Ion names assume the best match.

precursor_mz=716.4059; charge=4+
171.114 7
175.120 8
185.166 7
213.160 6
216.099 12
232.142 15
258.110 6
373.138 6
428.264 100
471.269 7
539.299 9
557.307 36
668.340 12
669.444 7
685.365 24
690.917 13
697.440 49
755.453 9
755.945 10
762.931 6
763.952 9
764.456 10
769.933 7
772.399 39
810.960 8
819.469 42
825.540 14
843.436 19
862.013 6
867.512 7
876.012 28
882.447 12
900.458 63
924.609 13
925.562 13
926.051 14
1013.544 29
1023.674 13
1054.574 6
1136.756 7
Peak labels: 175.12 [y1], 232.14 [y2], 428.26 [y4], 557.31 [y5], 685.37 [y6], 772.40 [y7], 843.44 [y8], 900.46 [y9], 1013.54 [y10], 216.10 [b3], 471.27 [b5], 697.44 [b7], 825.54 [b8], 924.61 [b9], 1023.67 [b10], 1136.76 [b11], 690.92 [b13²⁺], 819.47 [b15²⁺], 876.01 [b16²⁺], 539.30 [y5-H2O], 668.34 [y6-NH3], 882.45 [y9-H2O], 810.96 [b15-NH3²⁺], 669.44 [a7], 171.11 [int. LG], 185.17 [int. VI-CO], 213.16 [int. VI], 258.11 [int. EQ], 373.14 [int. DEQ]
Ranked matches:
  AGSVRLIKVVIEDEQLVLGASQEPVGR, probability 0.90
PTMs: none
Calculated mass: 2861.5975 Da
Precursor mass error: -1.0 ppm
Intensity explained: 86%
Protein match: Twinfilin-2 (TWF2, Q6IBS0)
Taxon: Homo sapiens

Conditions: This sample is of Homo sapiens origin. The proteins underwent trypsin digestion. Fragmentation method: HCD.